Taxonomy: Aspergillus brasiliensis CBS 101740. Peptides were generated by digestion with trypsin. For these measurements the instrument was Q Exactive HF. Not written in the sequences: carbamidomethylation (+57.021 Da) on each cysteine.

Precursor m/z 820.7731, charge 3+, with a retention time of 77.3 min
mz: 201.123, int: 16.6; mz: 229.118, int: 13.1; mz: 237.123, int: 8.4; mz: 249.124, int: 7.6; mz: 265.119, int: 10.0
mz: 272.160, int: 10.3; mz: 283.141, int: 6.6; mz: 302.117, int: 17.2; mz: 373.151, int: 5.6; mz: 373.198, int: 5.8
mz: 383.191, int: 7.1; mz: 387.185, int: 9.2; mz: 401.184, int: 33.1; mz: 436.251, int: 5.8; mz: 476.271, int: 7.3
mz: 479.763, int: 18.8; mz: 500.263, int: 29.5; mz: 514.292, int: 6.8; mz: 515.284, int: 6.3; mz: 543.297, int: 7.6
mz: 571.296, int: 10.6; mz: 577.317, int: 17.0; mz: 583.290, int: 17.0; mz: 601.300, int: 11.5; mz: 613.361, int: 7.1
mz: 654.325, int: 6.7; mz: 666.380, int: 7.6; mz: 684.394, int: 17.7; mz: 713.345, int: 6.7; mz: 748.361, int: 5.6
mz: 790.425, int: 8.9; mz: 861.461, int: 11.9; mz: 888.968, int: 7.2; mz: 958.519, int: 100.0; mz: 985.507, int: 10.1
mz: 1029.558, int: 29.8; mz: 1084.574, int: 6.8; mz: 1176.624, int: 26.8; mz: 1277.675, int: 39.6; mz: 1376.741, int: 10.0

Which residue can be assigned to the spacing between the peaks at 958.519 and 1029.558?
Here the gap is 71.039, a match for alanine (A) with its residue mass of 71.037.

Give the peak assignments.
476.271: y4, 577.317: y5, 790.425: y7, 861.461: y8, 958.519: y9, 479.763: y9 2+, 1029.558: y10, 515.284: y10 2+, 1176.624: y11, 1277.675: y12, 1376.741: y13, 888.968: y17 2+, 229.118: b2, 387.185: b4, 500.263: b5, 613.361: b6, 684.394: b7, 985.507: b10, 1084.574: b11, 666.380: b7-H2O, 201.123: a2, 249.124: TF internal, 272.160: TGI internal, 283.141: PAN internal, 302.117: PGM[Oxidation] internal, 373.151: APGM[Oxidation] internal, 401.184: PGM[Oxidation]V internal, 601.300: PGM[Oxidation]VVT internal

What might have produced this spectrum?
VETGIIAPGM[Oxidation]VVTFAPANVTTEVK [0.98]

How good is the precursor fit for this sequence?
Calc. m/z 820.7733, error -0.3 ppm.

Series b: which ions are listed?
b2, b4, b5, b6, b7, b10 and b11.